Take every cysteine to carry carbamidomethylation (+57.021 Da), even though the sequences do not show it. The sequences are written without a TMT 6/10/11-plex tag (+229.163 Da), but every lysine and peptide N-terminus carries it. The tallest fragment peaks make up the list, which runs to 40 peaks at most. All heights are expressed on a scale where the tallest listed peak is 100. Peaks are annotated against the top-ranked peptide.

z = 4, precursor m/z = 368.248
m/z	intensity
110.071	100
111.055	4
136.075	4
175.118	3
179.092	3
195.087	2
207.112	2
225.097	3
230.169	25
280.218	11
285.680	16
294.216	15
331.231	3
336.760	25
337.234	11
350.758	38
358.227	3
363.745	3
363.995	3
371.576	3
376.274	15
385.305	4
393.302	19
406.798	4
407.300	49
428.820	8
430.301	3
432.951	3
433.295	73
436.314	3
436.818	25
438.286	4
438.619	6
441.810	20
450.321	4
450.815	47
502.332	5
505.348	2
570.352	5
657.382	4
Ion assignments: imm. H = 110.071; internal-HG = 195.087; internal-SH = 225.097; whole tag = 230.169; y3++ = 285.680; b1++ = 294.216; b2++ = 350.758; precursor-H2O++++ = 363.745; precursor-NH3++++ = 363.995; y1 = 376.274; b3++ = 407.300; y2 = 433.295; b4-H2O++ = 441.810; b4++ = 450.815; y3 = 570.352; y4 = 657.382
Candidate: KLLSHGK (99%)
Chemical formula: C59[13C]12H123N14[15N]3O15
Matched intensity: 72%
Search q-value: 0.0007
Protein match: Large ribosomal subunit protein eL6 (Rpl6, P47911)
Protein positions: 132-138
Species: Mus musculus
Observed mass: 1468.963 Da
Order not fixed by the main ion series: none

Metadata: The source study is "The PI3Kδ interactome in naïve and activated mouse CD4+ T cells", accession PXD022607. The sample is from Mus musculus. Protease used: trypsin. MS/MS on Q Exactive Plus, fragmentation by HCD.